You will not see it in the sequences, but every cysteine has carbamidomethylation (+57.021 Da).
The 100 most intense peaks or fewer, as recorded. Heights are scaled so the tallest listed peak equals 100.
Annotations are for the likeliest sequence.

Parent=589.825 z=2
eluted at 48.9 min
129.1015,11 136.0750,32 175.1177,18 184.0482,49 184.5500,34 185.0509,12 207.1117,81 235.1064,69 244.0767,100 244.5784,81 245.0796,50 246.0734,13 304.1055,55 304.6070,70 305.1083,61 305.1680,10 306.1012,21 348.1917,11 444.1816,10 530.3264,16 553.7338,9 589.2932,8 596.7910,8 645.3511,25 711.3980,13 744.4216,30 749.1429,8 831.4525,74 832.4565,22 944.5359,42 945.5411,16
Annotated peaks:
136.0750 Imm-Y
175.1177 y1
207.1117 a2
235.1064 b2
348.1917 b3
530.3264 y4
645.3511 y5
744.4216 y6
831.4525 y7
832.4565 y7 13C
944.5359 y8
945.5411 y8 13C
Potential peptides:
#1 AYLSVDEIIR | 99%
PTMs: none; Chemical formula: C53H87N13O17; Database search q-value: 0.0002; Measured neutral mass: 1177.635 Da; Stretches of unproven order: A1-Y2, E7-I9

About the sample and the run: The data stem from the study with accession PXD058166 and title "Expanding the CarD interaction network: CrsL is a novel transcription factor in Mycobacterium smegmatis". This sample is of Mycolicibacterium smegmatis origin. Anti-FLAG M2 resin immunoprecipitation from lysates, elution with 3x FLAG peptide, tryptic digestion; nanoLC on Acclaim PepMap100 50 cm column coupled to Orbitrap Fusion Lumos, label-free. Recorded for this sample: material: cells; genotype: ApeB-FLAG; treatment: anhydrotetracycline induction; dose: 10 ng/mL anhydrotetracycline; time: stationary phase (24 h); medium: Middlebrook 7H9 with 0.2% glycerol and 0.05% Tween 80; extract: anti-FLAG immunoprecipitation eluate. Digestion of the proteins employed trypsin. Precursors were fragmented using HCD; instrument: Orbitrap Fusion Lumos.